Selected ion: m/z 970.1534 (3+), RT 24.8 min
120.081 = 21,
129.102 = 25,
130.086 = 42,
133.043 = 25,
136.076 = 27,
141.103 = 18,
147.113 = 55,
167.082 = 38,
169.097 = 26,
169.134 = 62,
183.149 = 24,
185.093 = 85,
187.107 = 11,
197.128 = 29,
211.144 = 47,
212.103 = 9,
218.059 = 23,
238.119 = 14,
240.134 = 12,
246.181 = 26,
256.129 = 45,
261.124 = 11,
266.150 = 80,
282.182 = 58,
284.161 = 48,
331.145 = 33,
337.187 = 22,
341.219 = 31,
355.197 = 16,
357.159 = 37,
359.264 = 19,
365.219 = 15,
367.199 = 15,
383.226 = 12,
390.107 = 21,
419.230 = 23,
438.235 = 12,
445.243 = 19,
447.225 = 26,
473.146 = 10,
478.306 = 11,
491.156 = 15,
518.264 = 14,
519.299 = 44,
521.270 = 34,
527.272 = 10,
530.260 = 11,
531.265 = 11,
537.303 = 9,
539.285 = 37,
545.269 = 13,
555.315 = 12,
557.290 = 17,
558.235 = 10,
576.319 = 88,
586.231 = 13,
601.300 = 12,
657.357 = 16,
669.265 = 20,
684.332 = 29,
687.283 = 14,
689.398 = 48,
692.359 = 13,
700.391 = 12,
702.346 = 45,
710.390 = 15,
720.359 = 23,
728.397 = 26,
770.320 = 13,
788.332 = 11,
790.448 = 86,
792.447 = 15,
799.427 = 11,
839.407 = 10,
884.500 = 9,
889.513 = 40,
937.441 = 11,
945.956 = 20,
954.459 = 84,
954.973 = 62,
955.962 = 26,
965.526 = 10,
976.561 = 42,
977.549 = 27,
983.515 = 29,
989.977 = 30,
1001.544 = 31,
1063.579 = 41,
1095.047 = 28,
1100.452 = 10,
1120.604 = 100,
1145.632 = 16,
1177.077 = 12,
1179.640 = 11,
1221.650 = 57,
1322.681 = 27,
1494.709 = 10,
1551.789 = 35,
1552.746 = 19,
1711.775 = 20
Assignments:
- y(1) +K, 147.113
- y(2) +V, 246.181
- y(3) +L, 359.264
- y(4) +C[+57.0215], 519.299
- y(5) +G, 576.319
- y(6) +L, 689.398
- y(7) +T, 790.448
- y(8) +V, 889.513
- y(9) +S, 976.561
- y(10) +S, 1063.579
- y(11) +G, 1120.604
- y(12) +T, 1221.650
- y(13) +T, 1322.681
- y(15) +GD[+57.0215], 1551.789
- y(16) +C[+57.0215], 1711.775
- y(18)++ +PV, 954.459
- y(19)++ +A, 989.977
- y(21)++ +PL, 1095.047
- b(6), 557.290
- b(7) +Y, 720.359
- b(10) +PLA, 1001.544
- y(1)-H2O, 129.102
- y(1)-NH3, 130.086
- y(18)-NH3++, 945.956
- b(2)-H2O, 185.093
- b(3)-H2O, 256.129
- b(6)-H2O, 539.285
- b(7)-H2O, 702.346
- b(10)-H2O, 983.515
- b(12)-H2O, 1179.640
- a(7), 692.359
- int. AP-CO, 141.103
- int. AP, 169.097
- int. PV-CO, 169.134
- int. PL-CO, 183.149
- int. SV, 187.107
- int. PV, 197.128
- int. PL, 211.144
- int. C[+57.0215]G, 218.059
- int. YP, 261.124
- int. PSV-H2O, 266.150
- int. PLA, 282.182
- int. PSV, 284.161
- int. LGC[+57.0215], 331.145
- int. APSV, 355.197
- int. PVC[+57.0215], 357.159
- int. C[+57.0215]GD[+57.0215], 390.107
- int. YPLA, 445.243
- int. PSVY, 447.225
- int. C[+57.0215]GD[+57.0215]T, 491.156
- int. PVC[+57.0215]GD[+57.0215], 586.231
- int. PSVYPL, 657.357
- immonium C(cam), 133.043
- immonium Y, 136.076
Proposed sequence: TTAPSVYPLAPVC[+57.0215]GD[+57.0215]TTGSSVTLGC[+57.0215]LVK - moderate
Measured neutral mass: 2907.438 Da

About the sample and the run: The peptides come from proteins digested with trypsin. Setup: Q Exactive HF, HCD.